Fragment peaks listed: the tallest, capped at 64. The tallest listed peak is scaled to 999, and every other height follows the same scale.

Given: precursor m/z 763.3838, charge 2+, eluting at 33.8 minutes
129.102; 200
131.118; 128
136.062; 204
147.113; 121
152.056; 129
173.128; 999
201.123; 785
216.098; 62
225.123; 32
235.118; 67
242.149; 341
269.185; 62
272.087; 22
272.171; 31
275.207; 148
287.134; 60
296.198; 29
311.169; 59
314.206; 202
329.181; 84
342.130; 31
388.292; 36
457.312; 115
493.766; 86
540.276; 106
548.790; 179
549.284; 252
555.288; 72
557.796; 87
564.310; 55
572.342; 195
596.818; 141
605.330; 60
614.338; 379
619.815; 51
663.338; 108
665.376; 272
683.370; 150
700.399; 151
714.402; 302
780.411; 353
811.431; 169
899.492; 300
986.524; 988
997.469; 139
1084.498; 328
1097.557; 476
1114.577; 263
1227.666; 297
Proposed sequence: SIIQSAQQDS(ph)IKK
Probability: 99%
Could also be: n/a
Modifications: phosphorylation on S10
Elemental formula: C61H109N18O25P
Calculated mass: 1524.7549 Da
Precursor mass error: -1.2 ppm
Cleavages seen: 8 of 12
Protein's organism: Homo sapiens
Annotation: 129.102 -> y1-H2O+, 147.113 -> y1+, 173.128 -> a2+, 201.123 -> b2+, 216.098 -> int(QS), 242.149 -> int(IQ), 275.207 -> y2+, 287.134 -> int(QSA), 296.198 -> b3-H2O+, 311.169 -> int(IQS-H2O), 314.206 -> b3+, 329.181 -> int(IQS), 388.292 -> y3+, 457.312 -> y4-H3PO4+, 493.766 -> y9-H3PO4++, 555.288 -> y4+, 557.796 -> y10-H3PO4++, 572.342 -> y5-H3PO4+, 614.338 -> y11-H3PO4++, 700.399 -> y6-H3PO4+, 714.402 -> parent-H3PO4++, 899.492 -> y8-H3PO4+, 986.524 -> y9-H3PO4+, 997.469 -> y8+, 1084.498 -> y9+, 1114.577 -> y10-H3PO4+, 1227.666 -> y11-H3PO4+

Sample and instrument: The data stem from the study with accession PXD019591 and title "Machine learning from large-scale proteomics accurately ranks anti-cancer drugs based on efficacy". The sample was obtained from Homo sapiens. Recorded for this sample: material: cancer cell line. The protease here was trypsin. Run on Q Exactive Plus.